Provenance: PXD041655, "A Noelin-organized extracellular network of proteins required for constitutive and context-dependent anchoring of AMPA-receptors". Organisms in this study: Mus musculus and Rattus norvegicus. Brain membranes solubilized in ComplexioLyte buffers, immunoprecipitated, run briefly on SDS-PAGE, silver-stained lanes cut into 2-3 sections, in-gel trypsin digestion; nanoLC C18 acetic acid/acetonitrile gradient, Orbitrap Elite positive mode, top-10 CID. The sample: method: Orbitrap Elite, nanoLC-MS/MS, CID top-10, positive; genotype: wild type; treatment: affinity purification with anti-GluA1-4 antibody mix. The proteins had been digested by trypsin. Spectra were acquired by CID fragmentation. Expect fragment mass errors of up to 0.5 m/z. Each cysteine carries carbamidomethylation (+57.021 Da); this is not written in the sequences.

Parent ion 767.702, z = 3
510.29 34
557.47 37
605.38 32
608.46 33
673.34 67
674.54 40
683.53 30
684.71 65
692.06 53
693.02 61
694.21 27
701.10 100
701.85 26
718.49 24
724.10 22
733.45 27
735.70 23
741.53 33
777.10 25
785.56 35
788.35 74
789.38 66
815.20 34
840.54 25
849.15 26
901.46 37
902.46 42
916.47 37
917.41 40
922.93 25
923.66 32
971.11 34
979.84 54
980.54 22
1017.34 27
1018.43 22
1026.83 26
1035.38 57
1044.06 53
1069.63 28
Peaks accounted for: y(4) at 510.29, b(5) at 605.38, y(5) at 673.34, y(12)++ at 701.10, b(6) at 733.45, y(6) at 788.35, b(15)++ at 815.20, y(15)++ at 849.15, b(8) at 901.46, y(7) at 916.47, y(16)++ or b(17)-H2O++ at 922.93, y(17)++ at 979.84, b(9)-H2O at 980.54, y(8) at 1017.34, b(10) at 1069.63
Matches:
1) NTQNFKPAPATNTQN[+0.9840]YATYR [95%]
PTMs: deamidation on N15 | Chemical formula: C100H149N29O34 | Backbone bonds with an ion: 10 of 19 | Precursor neutral mass: 2300.084 Da | Order not fixed by the main ion series: N1-Q3, N4-F5, P7-A8, P9-A10, T11-N12, A17-R20